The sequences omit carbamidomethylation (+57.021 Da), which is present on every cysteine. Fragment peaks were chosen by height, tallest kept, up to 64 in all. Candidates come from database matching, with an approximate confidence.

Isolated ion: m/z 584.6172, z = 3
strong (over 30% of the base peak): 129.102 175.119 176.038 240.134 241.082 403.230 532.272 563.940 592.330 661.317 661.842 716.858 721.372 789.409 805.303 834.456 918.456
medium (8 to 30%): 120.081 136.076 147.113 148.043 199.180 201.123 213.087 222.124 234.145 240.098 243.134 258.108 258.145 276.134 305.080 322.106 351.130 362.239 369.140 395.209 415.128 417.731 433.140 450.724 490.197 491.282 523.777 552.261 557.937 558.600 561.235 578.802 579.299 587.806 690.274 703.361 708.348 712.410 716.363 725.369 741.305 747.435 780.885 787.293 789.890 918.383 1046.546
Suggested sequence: (+42.01)-MEQFQKEKEELDR (0.90)
PTMs: acetylation on the N-terminus | Elemental formula: C74H118N20O27S | Calculated monoisotopic mass: 1750.8196 Da | Precursor mass error: +5.8 ppm | Bonds covered: 10 of 12 | Precursor neutral mass: 1750.830 Da
What each peak is: 175.119: y1, 403.230: y3, 532.272: y4, 661.317: y5, 789.409: y6, 395.209: y6(2+), 918.456: y7, 1046.546: y8, 523.777: y8(2+), 587.806: y9(2+), 725.369: y11(2+), 789.890: y12(2+), 450.724: y7-H2O(2+), 578.802: y9-H2O(2+), 579.299: y9-NH3(2+), 716.363: y11-H2O(2+), 716.858: y11-NH3(2+), 780.885: y12-H2O(2+), 120.081: immonium F

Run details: Species of origin: Homo sapiens. Sample conditions: clinical group: histologically normal; time: fetal; material: gut; extract: basic reversed-phase peptide fractionation; method: basic reversed-phase fractionation, LTQ Orbitrap Elite; fraction: 24. Enzymatic digestion was performed using trypsin. The peptide ions were fragmented by HCD.